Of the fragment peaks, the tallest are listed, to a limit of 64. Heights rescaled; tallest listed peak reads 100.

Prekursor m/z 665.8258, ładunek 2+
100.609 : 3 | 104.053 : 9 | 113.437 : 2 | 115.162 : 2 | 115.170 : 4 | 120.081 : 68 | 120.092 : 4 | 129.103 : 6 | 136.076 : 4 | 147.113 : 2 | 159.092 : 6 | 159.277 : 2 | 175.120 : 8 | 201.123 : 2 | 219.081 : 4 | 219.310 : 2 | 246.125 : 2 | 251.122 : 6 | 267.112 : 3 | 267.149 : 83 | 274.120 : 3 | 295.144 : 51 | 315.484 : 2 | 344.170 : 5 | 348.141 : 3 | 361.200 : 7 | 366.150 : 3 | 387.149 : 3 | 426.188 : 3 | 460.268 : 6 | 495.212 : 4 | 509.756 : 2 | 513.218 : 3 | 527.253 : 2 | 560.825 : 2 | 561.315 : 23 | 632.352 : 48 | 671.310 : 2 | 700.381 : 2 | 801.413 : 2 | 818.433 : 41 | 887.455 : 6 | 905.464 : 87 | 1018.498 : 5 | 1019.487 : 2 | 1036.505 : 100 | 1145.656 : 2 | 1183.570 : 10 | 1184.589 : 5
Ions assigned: 175.12 -> y1 +R, 361.20 -> y2 +W, 460.27 -> y3 +V, 561.32 -> y4 +T, 632.35 -> y5 +A, 818.43 -> y6 +W, 905.46 -> y7 +S, 1036.51 -> y8 +M, 1183.57 -> y9 +F, 295.14 -> b2 +FF, 426.19 -> b3 +M, 513.22 -> b4 +S, 344.17 -> y2-NH3, 801.41 -> y6-NH3, 887.46 -> y7-H2O, 1018.50 -> y8-H2O, 1019.49 -> y8-NH3, 509.76 -> y8-H2O^2+, 495.21 -> b4-H2O, 267.15 -> a2, 201.12 -> internal TV, 219.08 -> internal MS, 246.13 -> internal SW-CO, 274.12 -> internal SW, 348.14 -> internal FMS-H2O, 366.15 -> internal FMS, 104.05 -> imm. M, 120.08 -> imm. F, 159.09 -> imm. W
Top candidate: FFMSWATVWR [almost certain, 99%]
Formula: C66H87N15O13S
Share of listed intensity explained: 91%
Bonds covered: 9 of 9
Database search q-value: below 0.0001
Precursor neutral mass: 1329.637 Da
Residues whose order the peaks leave open: none

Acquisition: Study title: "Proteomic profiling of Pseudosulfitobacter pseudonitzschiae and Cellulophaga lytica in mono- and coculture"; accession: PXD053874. Species listed for the study: Cellulophaga lytica and Pseudosulfitobacter pseudonitzschiae. Sample conditions: material: cells from agar colonies; medium: RMAR agar (1.2% agar). The protease here was trypsin. Precursors were fragmented using HCD; instrument: Orbitrap Exploris 480.